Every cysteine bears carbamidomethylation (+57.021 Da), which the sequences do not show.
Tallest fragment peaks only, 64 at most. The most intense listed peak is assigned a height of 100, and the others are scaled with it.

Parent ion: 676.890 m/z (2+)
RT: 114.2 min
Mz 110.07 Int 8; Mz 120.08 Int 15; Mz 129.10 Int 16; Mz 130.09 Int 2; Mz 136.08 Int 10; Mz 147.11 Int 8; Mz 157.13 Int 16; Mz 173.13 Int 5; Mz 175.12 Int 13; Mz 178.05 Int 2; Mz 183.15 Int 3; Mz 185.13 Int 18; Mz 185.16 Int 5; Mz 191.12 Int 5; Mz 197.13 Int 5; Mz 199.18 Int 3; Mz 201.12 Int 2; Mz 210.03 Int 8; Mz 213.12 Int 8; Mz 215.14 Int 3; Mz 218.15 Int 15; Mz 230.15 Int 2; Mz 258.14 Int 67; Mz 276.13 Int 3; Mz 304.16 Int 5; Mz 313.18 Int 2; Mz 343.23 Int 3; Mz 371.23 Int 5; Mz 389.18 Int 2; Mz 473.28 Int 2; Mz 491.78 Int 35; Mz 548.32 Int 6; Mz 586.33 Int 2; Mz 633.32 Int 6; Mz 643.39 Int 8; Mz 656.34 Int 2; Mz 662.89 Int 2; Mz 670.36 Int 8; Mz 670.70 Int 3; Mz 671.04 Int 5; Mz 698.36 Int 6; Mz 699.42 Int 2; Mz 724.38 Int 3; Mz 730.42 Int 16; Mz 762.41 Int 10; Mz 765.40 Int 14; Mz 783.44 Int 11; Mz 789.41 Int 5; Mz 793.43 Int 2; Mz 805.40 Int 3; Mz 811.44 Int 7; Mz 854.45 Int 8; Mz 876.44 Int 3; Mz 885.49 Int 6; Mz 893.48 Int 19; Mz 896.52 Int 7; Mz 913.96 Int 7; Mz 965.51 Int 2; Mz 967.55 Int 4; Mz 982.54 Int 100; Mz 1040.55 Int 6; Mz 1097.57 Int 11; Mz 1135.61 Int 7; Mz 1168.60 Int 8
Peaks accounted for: y1+ +K (147.11), y2+ +A (218.15), y5+ +RPD (586.33), y6+ +L (699.42), y7+ +W (885.49), y8+ +P (982.54), y8++ (491.78), y9++ +L (548.32), b3+ +SGL (258.14), b4+ +L (371.23), y1-H2O+ (129.10), y1-NH3+ (130.09), y2-NH3+ (201.12), a3+ (230.15), a4+ (343.23), PWLRPD internal (765.40)
Peptide call: SGLLPWLRPDAK - 0.99
Modifications: none | Formula: C63H101N17O16 | Bond coverage: 7 of 11 | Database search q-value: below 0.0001 | Source protein: S-adenosylmethionine synthase (metK, Q9I5Z0) | Species: Pseudomonas aeruginosa | Residues the ladder does not order: S1-L3, R8-D10

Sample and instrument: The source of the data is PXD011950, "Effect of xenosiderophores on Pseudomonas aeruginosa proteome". The sample material stems from Pseudomonas aeruginosa PAO1. The sample: strain: PAO1; material: cell lysate; medium: iron-starvation medium. Proteolysis was carried out with trypsin. Data acquired on Q Exactive.